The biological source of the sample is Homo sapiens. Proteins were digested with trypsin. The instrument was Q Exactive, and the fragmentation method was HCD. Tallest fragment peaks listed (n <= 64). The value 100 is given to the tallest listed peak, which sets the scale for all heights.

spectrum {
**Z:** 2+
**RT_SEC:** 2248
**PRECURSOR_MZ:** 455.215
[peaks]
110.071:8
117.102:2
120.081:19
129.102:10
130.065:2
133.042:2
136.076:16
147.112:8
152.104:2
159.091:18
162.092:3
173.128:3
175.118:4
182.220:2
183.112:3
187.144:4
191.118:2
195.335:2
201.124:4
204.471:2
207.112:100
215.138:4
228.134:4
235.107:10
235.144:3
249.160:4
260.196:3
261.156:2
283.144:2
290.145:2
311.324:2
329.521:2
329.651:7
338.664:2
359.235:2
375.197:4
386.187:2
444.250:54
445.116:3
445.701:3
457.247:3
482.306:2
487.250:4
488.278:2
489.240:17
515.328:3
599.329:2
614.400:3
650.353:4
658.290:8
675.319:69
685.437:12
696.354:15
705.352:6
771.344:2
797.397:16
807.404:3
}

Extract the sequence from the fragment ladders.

Charge 2+ and m/z 455.215 put the neutral mass of the precursor at 908.415 Da.

y series (read from the C-terminus; start 19.018, water plus a proton):
y1 147.112: +128.094 = K
y2 261.156: +114.044 = N
y3 375.197: +114.041 = N
y4 489.240: +114.043 = N
y5 675.319: +186.079 = W
Spacing between the final y ion and MH+: 234.10 = perhaps A + Y, or F + S, or H + P (order unknown)

These singly charged ions give only part of the sequence: [gap 234.10]WNNNK.

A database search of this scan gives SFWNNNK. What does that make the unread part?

- SF: calculated 234.100, observed 234.10
Whole peptide: calculated 908.414 Da, measured 908.415.

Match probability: 98%
Peaks accounted for: {"120.08": "imm(F)", "129.10": "y1-H2O", "147.11": "y1", "159.09": "imm(W)", "207.11": "a2", "235.11": "b2", "261.16": "y2", "329.65": "y5-NH3++", "375.20": "y3", "489.24": "y4", "658.29": "y5-NH3", "675.32": "y5"}